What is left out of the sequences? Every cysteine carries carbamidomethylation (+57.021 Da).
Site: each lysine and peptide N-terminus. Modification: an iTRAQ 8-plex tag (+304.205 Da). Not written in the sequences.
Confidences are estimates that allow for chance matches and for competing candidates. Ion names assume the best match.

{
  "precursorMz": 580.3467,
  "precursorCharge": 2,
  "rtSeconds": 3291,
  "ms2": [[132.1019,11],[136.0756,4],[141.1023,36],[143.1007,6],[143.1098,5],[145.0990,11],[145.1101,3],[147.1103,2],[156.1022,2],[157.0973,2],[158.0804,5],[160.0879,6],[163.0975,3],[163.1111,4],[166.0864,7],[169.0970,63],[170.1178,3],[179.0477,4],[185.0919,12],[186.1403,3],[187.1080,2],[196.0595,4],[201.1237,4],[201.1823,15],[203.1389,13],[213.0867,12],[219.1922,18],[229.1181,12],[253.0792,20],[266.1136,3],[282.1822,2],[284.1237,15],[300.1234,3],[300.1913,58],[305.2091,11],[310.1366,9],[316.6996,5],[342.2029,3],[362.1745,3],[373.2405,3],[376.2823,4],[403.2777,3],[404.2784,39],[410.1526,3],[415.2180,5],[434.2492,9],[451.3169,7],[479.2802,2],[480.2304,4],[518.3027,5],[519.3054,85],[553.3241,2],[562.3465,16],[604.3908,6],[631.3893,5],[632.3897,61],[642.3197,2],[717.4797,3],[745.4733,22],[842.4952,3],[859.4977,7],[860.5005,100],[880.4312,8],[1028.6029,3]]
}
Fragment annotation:
b5 860.5005
b2 519.3054
int(PA) 169.0970
b3 632.3897
y3 300.1913
b1 404.2784
int(PA-CO) 141.1023
b4 745.4733
int(DPA) 284.1237
y2 203.1389
int(DP) 213.0867
int(DP-CO) 185.0919
int(DI) 229.1181
cleaved tag 305.2091
y1 132.1019
a3 604.3908
y4 415.2180
a1 376.2823
int(DI-CO) 201.1237
int(DIL) 342.2029
a4 717.4797
b5-H2O 842.4952
y3-H2O 282.1822
Interpretation: VDILDPAL
Estimated confidence: high
Next best: -
PTMs: only the fixed ones; Calculated mass: 1158.6803 Da; Explained intensity: 71%; Backbone bonds with an ion: 7 of 7; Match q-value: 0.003; From protein: AAA+ ATPase domain-containing protein (C7M84_010972, A0A3R7PLW6); Organism: Penaeus vannamei; Observed mass: 1158.679 Da; Termini: one end was not made by the enzyme

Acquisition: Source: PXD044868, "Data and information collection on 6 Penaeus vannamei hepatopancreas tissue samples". Sample organism: Penaeus vannamei. Experimental condition: material: hepatopancreas; treatment: white spot syndrome virus infection; time: 12 h post infection. Proteolysis: trypsin. MS/MS acquired on Q Exactive HF.